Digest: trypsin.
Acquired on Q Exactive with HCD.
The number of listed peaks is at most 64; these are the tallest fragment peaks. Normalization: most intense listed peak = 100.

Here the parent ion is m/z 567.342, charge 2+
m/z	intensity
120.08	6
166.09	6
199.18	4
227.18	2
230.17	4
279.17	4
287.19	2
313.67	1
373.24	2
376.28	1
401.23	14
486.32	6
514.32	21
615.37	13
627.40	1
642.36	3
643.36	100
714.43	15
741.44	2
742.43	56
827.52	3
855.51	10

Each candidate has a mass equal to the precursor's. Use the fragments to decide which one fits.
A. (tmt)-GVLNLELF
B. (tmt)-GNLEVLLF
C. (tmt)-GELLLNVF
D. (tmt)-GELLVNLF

Option B. The b and y ions that match come to 4 for A, 8 for B, 2 for C and 4 for D.

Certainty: secure
Identified fragments:
| m/z | ion |
|---|---|
| 120.08 | Imm-F |
| 166.09 | y(1) |
| 199.18 | int. LL-CO |
| 227.18 | int. LL |
| 230.17 | tag ion |
| 279.17 | y(2) |
| 287.19 | b(1) |
| 373.24 | a(2) |
| 401.23 | b(2) |
| 486.32 | a(3) |
| 514.32 | b(3) |
| 615.37 | a(4) |
| 643.36 | b(4) |
| 714.43 | a(5) |
| 742.43 | b(5) |
| 827.52 | a(6) |
| 855.51 | b(6) |